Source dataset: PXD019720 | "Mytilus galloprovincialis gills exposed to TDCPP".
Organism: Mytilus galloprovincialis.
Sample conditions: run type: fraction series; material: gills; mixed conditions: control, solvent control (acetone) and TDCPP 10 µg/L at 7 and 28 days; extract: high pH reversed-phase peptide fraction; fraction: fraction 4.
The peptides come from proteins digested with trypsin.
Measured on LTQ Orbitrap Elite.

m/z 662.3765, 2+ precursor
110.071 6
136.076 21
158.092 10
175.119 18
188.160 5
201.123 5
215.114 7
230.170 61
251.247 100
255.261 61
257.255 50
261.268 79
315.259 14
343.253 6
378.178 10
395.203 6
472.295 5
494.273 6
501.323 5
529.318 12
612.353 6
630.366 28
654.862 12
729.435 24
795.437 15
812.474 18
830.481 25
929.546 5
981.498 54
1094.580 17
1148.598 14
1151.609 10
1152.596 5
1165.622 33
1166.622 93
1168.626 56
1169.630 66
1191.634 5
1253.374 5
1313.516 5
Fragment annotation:
175.119 y1 +R
395.203 y3 +YG
494.273 y4 +V
795.437 y7 +TVT
981.498 y9 +GE
343.253 b1 +[+229.1629]-I
529.318 b3 +GE
630.366 b4 +T
729.435 b5 +V
830.481 b6 +T
929.546 b7 +V
158.092 y1-NH3
215.114 y2-NH3
378.178 y3-NH3
612.353 b4-H2O
812.474 b6-H2O
315.259 a1
501.323 a3
136.076 imm(Y)
230.170 intact tag
Top candidate: [+229.1629]-IGETVTVYGR
Confidence: 99%
Lower-ranked matches: n/a
Elemental formula: C56[13C]4H99N14[15N]O18; Monoisotopic mass: 1322.7397 Da; Precursor error: -0.9 ppm; Bond coverage: 7 of 9; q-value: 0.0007; From protein: EF-hand domain-containing protein 1 (MGAL_10B034900, A0A8B6DR40); Residues: 1483-1492; Neutral mass: 1322.738 Da; Order not fixed by the main ion series: G2-E3, Y8-G9